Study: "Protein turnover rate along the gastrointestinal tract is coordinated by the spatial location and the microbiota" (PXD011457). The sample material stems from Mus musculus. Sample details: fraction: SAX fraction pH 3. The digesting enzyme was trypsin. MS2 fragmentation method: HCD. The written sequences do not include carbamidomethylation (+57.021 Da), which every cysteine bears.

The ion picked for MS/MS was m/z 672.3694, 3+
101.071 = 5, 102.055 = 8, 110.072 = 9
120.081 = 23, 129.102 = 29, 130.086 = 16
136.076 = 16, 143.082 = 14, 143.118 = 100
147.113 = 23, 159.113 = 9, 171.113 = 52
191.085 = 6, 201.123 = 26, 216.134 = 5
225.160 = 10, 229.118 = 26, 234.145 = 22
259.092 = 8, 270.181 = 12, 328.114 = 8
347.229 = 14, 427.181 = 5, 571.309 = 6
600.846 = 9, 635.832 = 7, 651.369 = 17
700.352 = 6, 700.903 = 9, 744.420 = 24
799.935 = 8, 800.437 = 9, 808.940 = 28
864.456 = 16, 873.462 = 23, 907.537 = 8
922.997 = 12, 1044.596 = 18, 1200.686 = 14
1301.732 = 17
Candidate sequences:
  GIVEESVTGVHRLYQLSK: 99%
Chemical formula: C89H147N25O28
Calculated monoisotopic mass: 2014.0847 Da
Precursor error: +0.8 ppm
Measured neutral mass: 2014.086 Da
Residues the ladder does not order: G1-I2, G9-V10, R12-Q15
Interpreted peaks:
101.071: imm(Q)
102.055: imm(E)
110.072: imm(H)
129.102: y1-H2O
130.086: y1-NH3
136.076: imm(Y)
143.118: a2
147.113: y1
171.113: b2
201.123: int. VT
216.134: y2-H2O
229.118: int. VE
234.145: y2
259.092: int. EE
270.181: b3
347.229: y3
600.846: y10²⁺
651.369: y11²⁺
700.903: y12²⁺
744.420: y13²⁺
799.935: y14-H2O²⁺
800.437: y14-H2O²⁺+i
808.940: y14²⁺
864.456: y15-H2O²⁺
873.462: y15²⁺
907.537: y7
922.997: y16²⁺
1044.596: y8
1200.686: y10
1301.732: y11